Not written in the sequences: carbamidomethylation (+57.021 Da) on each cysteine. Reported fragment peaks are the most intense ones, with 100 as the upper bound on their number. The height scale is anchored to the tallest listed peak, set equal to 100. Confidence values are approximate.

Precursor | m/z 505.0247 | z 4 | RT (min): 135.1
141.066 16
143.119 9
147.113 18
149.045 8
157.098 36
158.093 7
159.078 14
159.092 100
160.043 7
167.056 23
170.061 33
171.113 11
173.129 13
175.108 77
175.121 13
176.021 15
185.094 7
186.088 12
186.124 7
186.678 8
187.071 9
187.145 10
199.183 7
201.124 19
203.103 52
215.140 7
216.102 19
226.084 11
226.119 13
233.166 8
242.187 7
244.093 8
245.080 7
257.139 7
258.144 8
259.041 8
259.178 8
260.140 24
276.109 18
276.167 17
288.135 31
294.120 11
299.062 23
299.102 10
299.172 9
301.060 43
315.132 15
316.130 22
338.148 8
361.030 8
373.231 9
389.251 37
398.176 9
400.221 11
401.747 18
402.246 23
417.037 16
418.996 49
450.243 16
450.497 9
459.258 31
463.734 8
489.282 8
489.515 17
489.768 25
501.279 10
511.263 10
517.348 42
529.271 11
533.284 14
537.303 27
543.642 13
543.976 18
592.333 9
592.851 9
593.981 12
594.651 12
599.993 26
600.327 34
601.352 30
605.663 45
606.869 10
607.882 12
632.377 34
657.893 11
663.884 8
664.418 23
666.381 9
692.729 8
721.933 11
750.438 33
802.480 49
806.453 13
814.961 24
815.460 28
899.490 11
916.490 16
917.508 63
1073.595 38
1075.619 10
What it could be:
1. TTWENALKGVN(+0.98)GIDKITR (0.99)
PTMs: deamidation on N11
Elemental formula: C88H145N25O29
Theoretical neutral mass: 2016.0640 Da
Precursor error: +2.8 ppm
Share of listed intensity explained: 58%
Bonds covered: 14 of 17
Observed mass: 2016.070 Da
Residues whose order the peaks leave open: N5-A6, G9-V10
Fragment assignments:
175.12 → y1
276.17 → y2
389.25 → y3
517.35 → y4
259.18 → y4²⁺
632.38 → y5
373.23 → y6²⁺
802.48 → y7
401.75 → y7²⁺
917.51 → y8
459.26 → y8²⁺
1073.60 → y10
537.30 → y10²⁺
601.35 → y11²⁺
657.89 → y12²⁺
750.44 → y14²⁺
814.96 → y15²⁺
543.64 → y15³⁺
605.66 → y16³⁺
203.10 → b2
158.09 → y1-NH3
186.12 → y3-H2O²⁺
899.49 → y8-H2O
806.45 → y15-NH3²⁺
185.09 → b2-H2O
463.73 → b8-H2O²⁺
175.11 → a2
143.12 → GI-CO internal
157.10 → GV internal
171.11 → GI internal
186.09 → NA internal
187.15 → IT-CO internal
215.14 → IT internal
226.08 → EN-H2O internal
242.19 → LK internal
244.09 → EN internal
260.14 → TW-CO internal
288.14 → TW internal
299.17 → NAL internal
315.13 → ENA internal
316.13 → WE internal
400.22 → KGVN(+0.98) internal
159.09 → imm(W)
543.98 → y15³⁺ iso1
815.46 → y15²⁺ iso1

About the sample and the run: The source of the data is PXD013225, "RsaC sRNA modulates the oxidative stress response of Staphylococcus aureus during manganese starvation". Material from Staphylococcus aureus was analysed. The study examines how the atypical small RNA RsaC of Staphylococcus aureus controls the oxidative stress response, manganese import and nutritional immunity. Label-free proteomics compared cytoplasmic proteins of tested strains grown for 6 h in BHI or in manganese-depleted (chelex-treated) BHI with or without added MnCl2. Sample details: material: cytoplasmic proteins; method: label-free nanoLC-MS/MS. Protein cleavage by trypsin.